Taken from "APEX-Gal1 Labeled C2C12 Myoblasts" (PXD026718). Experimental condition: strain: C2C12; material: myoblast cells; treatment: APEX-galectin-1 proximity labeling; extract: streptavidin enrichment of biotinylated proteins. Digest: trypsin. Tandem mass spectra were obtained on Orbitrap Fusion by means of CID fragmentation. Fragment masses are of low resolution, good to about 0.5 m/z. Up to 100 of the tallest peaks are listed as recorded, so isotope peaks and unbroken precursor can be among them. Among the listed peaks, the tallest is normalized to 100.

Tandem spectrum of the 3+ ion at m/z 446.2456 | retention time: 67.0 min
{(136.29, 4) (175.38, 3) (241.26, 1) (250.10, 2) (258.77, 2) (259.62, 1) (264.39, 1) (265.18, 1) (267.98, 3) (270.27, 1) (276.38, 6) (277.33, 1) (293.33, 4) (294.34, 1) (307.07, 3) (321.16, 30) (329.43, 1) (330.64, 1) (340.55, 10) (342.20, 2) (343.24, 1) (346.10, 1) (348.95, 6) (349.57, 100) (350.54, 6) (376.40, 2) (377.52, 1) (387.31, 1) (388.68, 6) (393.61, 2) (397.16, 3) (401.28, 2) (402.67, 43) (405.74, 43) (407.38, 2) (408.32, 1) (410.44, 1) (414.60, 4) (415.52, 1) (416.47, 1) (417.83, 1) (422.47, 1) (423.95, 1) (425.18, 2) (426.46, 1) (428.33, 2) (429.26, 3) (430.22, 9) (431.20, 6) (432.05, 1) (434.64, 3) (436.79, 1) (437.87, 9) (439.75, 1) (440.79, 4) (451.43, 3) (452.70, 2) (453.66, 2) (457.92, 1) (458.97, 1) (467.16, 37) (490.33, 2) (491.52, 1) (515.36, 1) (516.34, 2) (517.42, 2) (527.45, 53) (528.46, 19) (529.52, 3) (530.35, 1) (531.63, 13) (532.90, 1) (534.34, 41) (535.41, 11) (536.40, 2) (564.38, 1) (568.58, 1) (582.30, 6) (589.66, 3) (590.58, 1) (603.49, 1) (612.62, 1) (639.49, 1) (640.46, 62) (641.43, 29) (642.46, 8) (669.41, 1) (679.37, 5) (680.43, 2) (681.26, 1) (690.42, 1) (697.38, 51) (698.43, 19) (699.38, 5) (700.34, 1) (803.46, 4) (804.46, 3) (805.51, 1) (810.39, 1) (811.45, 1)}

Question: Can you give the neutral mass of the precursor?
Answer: 1335.715 Da; that is (m/z − 1.00728) times 3.

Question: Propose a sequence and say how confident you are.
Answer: (+229.16)-LSPNYVVC(+57.02)R
Conf.: 0.95

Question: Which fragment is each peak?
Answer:
b3+	527.45
y6++	405.74
b5++	402.67
b4++	321.16
b3+ isotope	528.46
b2+	430.22
y5++	348.95
Y immonium	136.29

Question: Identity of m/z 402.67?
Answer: m/z 402.67 is labelled b5++, which refers to the first 5 residues (LSPNY), charge 2+.

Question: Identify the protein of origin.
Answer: Carbonic anhydrase-related protein (Ca8, P28651), residues 71 to 79.

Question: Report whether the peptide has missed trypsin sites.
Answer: None present.